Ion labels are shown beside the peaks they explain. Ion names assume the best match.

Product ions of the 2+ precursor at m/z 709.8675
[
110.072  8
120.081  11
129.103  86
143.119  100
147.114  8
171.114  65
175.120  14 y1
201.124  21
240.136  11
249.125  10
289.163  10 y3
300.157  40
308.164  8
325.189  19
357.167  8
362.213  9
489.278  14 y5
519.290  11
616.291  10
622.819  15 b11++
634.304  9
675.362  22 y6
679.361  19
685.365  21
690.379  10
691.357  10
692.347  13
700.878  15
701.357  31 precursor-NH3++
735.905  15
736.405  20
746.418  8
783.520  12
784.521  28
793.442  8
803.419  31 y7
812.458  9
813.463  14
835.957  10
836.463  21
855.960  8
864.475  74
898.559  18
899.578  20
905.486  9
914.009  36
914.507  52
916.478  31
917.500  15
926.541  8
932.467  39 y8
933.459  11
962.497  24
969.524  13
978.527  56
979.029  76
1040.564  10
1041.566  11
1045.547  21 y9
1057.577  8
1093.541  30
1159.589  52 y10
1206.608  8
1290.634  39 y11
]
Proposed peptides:
  KMNLEQWTVGGR - 99%
Molecular formula: C61H99N19O18S; Bonds covered: 9 of 11; From protein: Na+/solute symporter (DEACI_0804, A0A8S0Y034); Residues: 27-38; Protein's organism: Acididesulfobacillus acetoxydans; Neutral mass: 1417.720 Da; Stretches of unproven order: T8-V9

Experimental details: Organism(s): Acididesulfobacillus acetoxydans. Digested with trypsin. Instrument: Orbitrap Exploris 480 (fragmentation by HCD).